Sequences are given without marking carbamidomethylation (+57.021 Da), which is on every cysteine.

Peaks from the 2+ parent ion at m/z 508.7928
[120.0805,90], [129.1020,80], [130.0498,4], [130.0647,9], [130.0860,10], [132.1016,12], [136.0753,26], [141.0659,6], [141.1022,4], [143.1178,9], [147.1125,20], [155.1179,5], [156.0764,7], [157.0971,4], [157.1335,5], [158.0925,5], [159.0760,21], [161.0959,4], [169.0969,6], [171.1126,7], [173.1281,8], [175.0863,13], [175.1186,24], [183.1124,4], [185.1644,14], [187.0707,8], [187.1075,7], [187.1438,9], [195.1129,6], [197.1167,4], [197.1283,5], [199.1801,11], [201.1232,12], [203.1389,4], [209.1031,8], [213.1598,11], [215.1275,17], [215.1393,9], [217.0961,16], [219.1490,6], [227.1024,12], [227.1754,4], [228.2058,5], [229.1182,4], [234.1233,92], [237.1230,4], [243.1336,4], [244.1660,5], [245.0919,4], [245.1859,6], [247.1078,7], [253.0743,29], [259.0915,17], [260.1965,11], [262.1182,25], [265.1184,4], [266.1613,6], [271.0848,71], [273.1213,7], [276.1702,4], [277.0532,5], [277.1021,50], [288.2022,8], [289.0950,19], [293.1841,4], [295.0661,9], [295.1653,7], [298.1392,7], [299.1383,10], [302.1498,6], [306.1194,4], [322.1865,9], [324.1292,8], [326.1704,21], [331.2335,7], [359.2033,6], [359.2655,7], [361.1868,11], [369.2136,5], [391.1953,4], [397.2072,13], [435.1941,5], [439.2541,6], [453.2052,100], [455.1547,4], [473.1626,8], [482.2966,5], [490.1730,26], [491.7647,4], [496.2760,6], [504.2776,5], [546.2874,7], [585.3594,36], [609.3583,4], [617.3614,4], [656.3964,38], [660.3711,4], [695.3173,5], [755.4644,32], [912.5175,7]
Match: NFVAPEVLK (confident)
Modified residues: none
Molecular formula: C48H77N11O13
Theoretical neutral mass: 1015.5702 Da
Error: +0.8 ppm
Bond coverage: 6 of 8
Order taken from the database: N1-F2, P5-E6
What each peak is: Imm-F (120.0805) | y1-H2O (129.1020) | y1-NH3 (130.0860) | y1 (147.1125) | a2 (234.1233) | b2-NH3 (245.0919) | y2 (260.1965) | b2 (262.1182) | y5²⁺ (293.1841) | internal-APE (298.1392) | internal-PEV (326.1704) | y3 (359.2655) | b3 (361.1868) | internal-VAPE (397.2072) | internal-PEVL (439.2541) | y5 (585.3594) | y6 (656.3964) | y7 (755.4644)

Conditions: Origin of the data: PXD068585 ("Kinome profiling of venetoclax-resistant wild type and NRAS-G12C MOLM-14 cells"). The analysed material came from Homo sapiens. Experimental condition: strain: MOLM-14; material: cells; genotype: NRAS G12C; extract: multiplexed kinase inhibitor bead enrichment. Proteins were digested with trypsin. Mass spectrometer Q Exactive HF, fragmentation HCD.